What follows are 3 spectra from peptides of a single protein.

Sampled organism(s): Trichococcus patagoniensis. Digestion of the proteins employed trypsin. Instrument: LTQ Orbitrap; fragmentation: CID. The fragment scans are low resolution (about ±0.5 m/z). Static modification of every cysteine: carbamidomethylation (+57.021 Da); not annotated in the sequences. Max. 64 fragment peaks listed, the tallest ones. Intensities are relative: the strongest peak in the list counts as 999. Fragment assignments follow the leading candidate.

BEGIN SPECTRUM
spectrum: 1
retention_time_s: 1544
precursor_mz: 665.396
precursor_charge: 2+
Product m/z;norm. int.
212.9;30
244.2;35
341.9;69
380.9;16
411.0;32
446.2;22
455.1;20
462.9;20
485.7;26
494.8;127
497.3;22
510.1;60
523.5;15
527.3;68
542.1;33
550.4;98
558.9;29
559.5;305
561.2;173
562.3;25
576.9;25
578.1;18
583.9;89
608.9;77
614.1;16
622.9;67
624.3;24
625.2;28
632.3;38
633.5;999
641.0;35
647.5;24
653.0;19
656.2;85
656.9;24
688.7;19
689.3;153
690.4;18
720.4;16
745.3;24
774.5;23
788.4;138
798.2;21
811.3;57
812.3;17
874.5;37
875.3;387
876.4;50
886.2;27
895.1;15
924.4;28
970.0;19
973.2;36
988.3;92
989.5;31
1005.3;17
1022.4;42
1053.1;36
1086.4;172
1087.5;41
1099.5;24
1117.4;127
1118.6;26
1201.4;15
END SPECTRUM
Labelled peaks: 561.2 is y5, 689.3 is y6 +K, 788.4 is y7 +V, 875.3 is y8 +S, 988.3 is y9 +L, 494.8 is y9++, 1117.4 is y10 +E, 559.5 is y10++, 608.9 is y11++ +V, 212.9 is b2 +LV, 341.9 is b3 +E, 542.1 is b5 +LS, 641.0 is b6 +V, 973.2 is b9 +KGM(ox), 1086.4 is b10 +L, 1099.5 is y10-H2O, 550.4 is y10-H2O++, 656.2 is p-H2O++, 562.3 is y5 13C, 690.4 is y6 13C, 876.4 is y8 13C, 989.5 is y9 13C, 1087.5 is b10 13C, 1118.6 is y10 13C
First choice: LVELSVKGM(ox)LPK
Match confidence: 0.99

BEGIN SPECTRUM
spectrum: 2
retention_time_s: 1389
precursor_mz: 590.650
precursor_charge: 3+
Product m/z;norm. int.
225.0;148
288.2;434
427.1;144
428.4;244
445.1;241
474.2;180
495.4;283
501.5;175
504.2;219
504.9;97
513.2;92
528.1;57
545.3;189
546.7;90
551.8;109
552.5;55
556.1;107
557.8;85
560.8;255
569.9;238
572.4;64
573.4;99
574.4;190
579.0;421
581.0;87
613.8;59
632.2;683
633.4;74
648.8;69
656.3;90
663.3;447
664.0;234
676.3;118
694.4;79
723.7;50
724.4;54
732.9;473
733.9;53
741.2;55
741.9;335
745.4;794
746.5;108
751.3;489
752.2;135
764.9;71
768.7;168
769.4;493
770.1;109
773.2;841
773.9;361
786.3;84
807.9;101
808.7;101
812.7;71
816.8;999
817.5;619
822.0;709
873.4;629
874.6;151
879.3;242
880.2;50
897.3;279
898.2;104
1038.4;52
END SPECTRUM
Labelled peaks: 288.2 is y2 +LR, 474.2 is y4 +GE, 545.3 is y5 +A, 632.2 is y6 +S, 745.4 is y7 +I, 873.4 is y8 +Q, 501.5 is y9++ +K, 557.8 is y10++ +L, 663.3 is y13++ +PGG, 773.2 is y15++ +GY, 816.8 is y16++ +S, 225.0 is b2 +HS, 445.1 is b4 +GY, 656.3 is b7 +PGG, 769.4 is b8 +L, 897.3 is b9 +K, 513.2 is b10++ +Q, 569.9 is b11++ +I, 613.8 is b12++ +S, 648.8 is b13++ +A, 741.9 is b15++ +GE, 528.1 is y5-NH3, 504.2 is b10-H2O++, 560.8 is b11-H2O++, 732.9 is b15-H2O++, 427.1 is b4-H2O or b13-H2O+++, 633.4 is y6 13C, 746.5 is y7 13C, 898.2 is b9 13C
First choice: HSGYPGGLKQISAGELR
Match confidence: 0.99

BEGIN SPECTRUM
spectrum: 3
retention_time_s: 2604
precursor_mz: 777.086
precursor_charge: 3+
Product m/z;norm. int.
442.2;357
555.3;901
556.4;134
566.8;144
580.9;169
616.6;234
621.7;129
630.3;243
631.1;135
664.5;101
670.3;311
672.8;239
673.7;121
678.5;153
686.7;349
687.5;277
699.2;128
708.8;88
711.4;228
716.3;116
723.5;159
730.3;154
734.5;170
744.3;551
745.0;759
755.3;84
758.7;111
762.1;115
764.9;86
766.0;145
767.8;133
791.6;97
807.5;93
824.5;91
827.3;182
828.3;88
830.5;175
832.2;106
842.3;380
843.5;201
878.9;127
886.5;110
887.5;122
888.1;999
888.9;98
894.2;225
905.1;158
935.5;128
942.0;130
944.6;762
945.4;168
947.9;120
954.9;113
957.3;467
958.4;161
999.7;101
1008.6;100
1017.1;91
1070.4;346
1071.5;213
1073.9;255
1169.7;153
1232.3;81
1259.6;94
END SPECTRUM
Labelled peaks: 442.2 is y4, 555.3 is y5 +I, 670.3 is y6 +D, 842.3 is y8 +AT, 957.3 is y9 +D, 1070.4 is y10 +I, 1169.7 is y11 +V, 894.2 is y15++, 699.2 is b6, 827.3 is b7 +K, 580.9 is b9++ +WF, 1259.6 is b10 +V, 686.7 is b11++ +I, 744.3 is b12++ +D, 830.5 is b14++ +AT, 888.1 is b15++ +D, 944.6 is b16++ +I, 935.5 is b16-H2O++, 630.3 is b10++ or b16+++, 556.4 is y5 13C, 828.3 is b7 13C, 843.5 is y8 13C, 958.4 is y9 13C, 1071.5 is y10 13C
First choice: ANEIDRKWFVIDATDIPLGR
Match confidence: 0.99

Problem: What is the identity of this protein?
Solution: Large ribosomal subunit protein uL13 (rplM, A0A2T5IHD5).

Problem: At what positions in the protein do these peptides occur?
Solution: ANEIDRKWFVIDATDIPLGR (9-28), HSGYPGGLKQISAGELR (78-94), LVELSVKGMLPK (101-112).

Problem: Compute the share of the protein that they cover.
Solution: Covered residues: 49/147 (33%).